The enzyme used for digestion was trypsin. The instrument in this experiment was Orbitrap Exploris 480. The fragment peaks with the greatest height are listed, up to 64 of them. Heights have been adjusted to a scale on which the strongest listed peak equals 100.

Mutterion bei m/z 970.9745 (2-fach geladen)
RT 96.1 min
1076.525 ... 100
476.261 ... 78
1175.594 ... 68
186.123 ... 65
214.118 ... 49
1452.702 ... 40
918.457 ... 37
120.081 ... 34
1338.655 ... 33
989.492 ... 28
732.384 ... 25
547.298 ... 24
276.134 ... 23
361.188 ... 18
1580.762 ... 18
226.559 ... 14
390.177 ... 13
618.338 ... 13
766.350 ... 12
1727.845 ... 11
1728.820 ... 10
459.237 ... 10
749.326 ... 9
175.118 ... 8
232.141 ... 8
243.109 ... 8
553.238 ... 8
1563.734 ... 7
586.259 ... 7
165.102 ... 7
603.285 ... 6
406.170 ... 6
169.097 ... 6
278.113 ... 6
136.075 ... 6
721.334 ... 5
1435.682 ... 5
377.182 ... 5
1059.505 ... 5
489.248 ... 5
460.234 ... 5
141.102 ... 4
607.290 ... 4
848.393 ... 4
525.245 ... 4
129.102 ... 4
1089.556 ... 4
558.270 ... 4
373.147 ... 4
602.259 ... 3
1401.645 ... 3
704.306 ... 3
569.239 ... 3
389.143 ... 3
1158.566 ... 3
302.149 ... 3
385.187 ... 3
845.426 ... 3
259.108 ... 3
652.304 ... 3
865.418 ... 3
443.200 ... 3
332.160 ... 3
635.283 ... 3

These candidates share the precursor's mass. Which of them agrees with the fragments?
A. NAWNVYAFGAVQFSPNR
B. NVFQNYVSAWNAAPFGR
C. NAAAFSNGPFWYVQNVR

B, peptide NVFQNYVSAWNAAPFGR. Matching the b and y ions to the spectrum gives 1 for A, 20 for B and 1 for C.

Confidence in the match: firm
Identified fragments: 175.118 (y1) | 232.141 (y2) | 476.261 (y4) | 547.298 (y5) | 618.338 (y6) | 732.384 (y7) | 918.457 (y8) | 989.492 (y9) | 1076.525 (y10) | 1175.594 (y11) | 1338.655 (y12) | 1452.702 (y13) | 1580.762 (y14) | 1727.845 (y15) | 214.118 (b2) | 361.188 (b3) | 489.248 (b4) | 603.285 (b5) | 766.350 (b6) | 865.418 (b7) | 459.237 (y4-NH3) | 1059.505 (y10-NH3) | 1158.566 (y11-NH3) | 1435.682 (y13-NH3) | 1563.734 (y14-NH3) | 586.259 (b5-NH3) | 749.326 (b6-NH3) | 848.393 (b7-NH3) | 186.123 (a2) | 141.102 (int(AP-CO)) | 169.097 (int(AP)) | 243.109 (int(QN)) | 276.134 (int(FQ)) | 278.113 (int(NY)) | 302.149 (int(PFG)) | 377.182 (int(NYV)) | 390.177 (int(FQN)) | 406.170 (int(QNY)) | 443.200 (int(AWNA)) | 553.238 (int(FQNY)) | 120.081 (imm(F)) | 136.075 (imm(Y))